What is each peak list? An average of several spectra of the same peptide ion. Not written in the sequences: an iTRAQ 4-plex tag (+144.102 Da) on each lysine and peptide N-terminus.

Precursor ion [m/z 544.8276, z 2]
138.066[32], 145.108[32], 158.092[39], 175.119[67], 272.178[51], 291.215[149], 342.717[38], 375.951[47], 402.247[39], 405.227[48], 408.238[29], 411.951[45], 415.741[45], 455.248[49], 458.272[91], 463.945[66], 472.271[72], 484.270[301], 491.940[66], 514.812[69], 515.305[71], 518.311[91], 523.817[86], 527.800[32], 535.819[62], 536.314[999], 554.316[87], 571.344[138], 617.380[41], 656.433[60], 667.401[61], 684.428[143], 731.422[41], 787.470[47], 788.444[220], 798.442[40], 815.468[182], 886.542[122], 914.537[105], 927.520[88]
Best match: RGNVIMVR, confident
Modified residues: only the fixed ones
Residues whose order the peaks leave open: none
Assigned peaks:
138.066[32] "unknown", 145.108[32] "intact tag", 158.092[39] "y1-NH3+", 175.119[67] "y1+", 272.178[51] "unknown", 291.215[149] "unknown", 342.717[38] "b5++", 375.951[47] "unknown", 402.247[39] "unknown", 405.227[48] "y3+", 408.238[29] "b6++", 411.951[45] "unknown", 415.741[45] "unknown", 455.248[49] "b3-NH3+", 458.272[91] "unknown", 463.945[66] "unknown", 472.271[72] "b3+", 484.270[301] "unknown", 491.940[66] "unknown", 514.812[69] "unknown", 515.305[71] "unknown", 518.311[91] "y4+", 523.817[86] "unknown", 527.800[32] "unknown", 535.819[62] "precursor-H2O++", 536.314[999] "precursor-NH3++", 554.316[87] "b4-NH3+", 571.344[138] "b4+", 617.380[41] "y5+", 656.433[60] "a5+", 667.401[61] "b5-NH3+", 684.428[143] "b5+", 731.422[41] "y6+", 787.470[47] "a6+", 788.444[220] "y7+", 798.442[40] "b6-NH3+", 815.468[182] "b6+", 886.542[122] "a7+", 914.537[105] "b7+", 927.520[88] "unknown"

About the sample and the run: Sample organism: Plasmodium falciparum. Fragmentation mode: HCD.